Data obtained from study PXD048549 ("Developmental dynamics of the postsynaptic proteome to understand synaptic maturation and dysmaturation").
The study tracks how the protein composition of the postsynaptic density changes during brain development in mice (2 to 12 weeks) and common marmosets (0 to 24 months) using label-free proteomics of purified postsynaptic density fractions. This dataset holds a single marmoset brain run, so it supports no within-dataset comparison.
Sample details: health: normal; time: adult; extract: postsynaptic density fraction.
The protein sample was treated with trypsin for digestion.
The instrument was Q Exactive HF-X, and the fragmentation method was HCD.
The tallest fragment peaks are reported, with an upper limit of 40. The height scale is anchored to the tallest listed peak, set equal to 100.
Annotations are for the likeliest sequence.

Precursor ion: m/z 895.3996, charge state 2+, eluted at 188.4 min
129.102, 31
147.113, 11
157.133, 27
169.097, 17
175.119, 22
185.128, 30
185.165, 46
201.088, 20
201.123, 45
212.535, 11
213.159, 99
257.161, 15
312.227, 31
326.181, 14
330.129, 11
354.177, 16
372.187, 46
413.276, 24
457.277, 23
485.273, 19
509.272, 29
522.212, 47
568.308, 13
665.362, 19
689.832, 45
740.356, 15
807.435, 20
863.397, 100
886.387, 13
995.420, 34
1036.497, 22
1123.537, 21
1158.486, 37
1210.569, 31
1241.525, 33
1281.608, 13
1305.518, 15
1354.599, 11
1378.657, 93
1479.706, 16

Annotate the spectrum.
m/z 175.12: y1
m/z 522.21: y3
m/z 995.42: y8
m/z 1158.49: y9
m/z 1305.52: y10
m/z 257.16: b3
m/z 372.19: b4
m/z 485.27: b5
m/z 1241.53: y10-CH4SO
m/z 1354.60: y11-CH4SO
m/z 169.10: b2-NH3
m/z 354.18: b4-H2O
m/z 568.31: b6-CH4SO
m/z 457.28: a5
m/z 863.40: prec-CH4SO(2+)
m/z 886.39: prec-H2O(2+)

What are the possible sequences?
KGADIM(+15.99)YTGTVDC(+58.01)WR
Match confidence: very strong
Likely co-fragmented peptide: LVVTPASSGGDAAGVSFQK (2+, m/z 895.97): y1 147.11, b2 213.16, b3 312.23, b4 413.28, y4 509.27, y6 665.36, y8 807.44, y11 1036.50, y12 1123.54, y13 1210.57, y14 1281.61, y15 1378.66, y16 1479.71